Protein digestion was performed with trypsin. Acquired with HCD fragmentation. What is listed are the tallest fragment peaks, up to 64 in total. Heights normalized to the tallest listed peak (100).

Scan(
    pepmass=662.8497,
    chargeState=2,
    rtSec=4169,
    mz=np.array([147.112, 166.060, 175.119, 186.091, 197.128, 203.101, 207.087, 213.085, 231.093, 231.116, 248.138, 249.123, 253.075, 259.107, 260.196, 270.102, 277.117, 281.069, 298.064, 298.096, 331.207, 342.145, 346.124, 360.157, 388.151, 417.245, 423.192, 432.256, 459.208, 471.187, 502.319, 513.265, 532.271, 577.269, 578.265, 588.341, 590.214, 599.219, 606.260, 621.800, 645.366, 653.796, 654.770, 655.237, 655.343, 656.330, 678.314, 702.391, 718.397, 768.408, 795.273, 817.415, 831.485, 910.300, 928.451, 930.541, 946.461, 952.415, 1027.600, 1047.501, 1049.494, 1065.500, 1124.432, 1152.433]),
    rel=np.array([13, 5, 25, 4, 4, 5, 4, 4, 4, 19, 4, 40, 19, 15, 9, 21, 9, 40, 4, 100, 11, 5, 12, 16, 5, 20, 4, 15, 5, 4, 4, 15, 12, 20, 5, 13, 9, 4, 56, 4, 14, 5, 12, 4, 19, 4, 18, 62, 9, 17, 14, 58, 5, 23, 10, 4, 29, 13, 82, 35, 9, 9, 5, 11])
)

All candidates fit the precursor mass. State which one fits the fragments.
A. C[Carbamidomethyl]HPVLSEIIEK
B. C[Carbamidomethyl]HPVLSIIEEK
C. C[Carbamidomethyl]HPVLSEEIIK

The answer is C, C[Carbamidomethyl]HPVLSEEIIK. Counting the matched b and y ions gives 7 for A, 6 for B and 10 for C.

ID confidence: confident, 99%
Fragment matches:
mz,ion
147.112,y1
260.196,y2
270.102,a2
298.096,b2
346.124,internal-SEE
459.208,internal-LSEE
502.319,y4
718.397,y6
831.485,y7
930.541,y8
952.415,b8
1027.600,y9
1047.501,b9-H2O
1065.500,b9